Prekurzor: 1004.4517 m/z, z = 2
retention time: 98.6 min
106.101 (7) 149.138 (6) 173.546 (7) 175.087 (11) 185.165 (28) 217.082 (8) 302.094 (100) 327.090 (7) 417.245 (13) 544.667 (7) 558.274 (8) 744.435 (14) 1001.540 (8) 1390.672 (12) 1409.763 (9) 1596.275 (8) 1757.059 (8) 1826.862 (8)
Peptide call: SDATNEEMEWALDVAQAK 0.60
Marked peaks:
m/z 417.245: y4
m/z 744.435: y7
m/z 1001.540: y9
m/z 1390.672: y12

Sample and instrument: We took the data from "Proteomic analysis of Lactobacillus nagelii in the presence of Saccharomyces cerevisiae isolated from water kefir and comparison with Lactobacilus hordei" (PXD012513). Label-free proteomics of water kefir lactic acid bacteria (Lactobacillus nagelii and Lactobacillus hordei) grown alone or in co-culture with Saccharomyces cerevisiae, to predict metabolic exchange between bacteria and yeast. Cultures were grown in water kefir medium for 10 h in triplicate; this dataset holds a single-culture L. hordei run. Sample details: organism: Liquorilactobacillus hordei; strain: TMW 1.1822; material: whole culture cells; treatment: none (single culture); time: 10 hour; medium: water kefir medium. The protease used was trypsin. MS2 spectra: HCD, acquired on Q Exactive HF.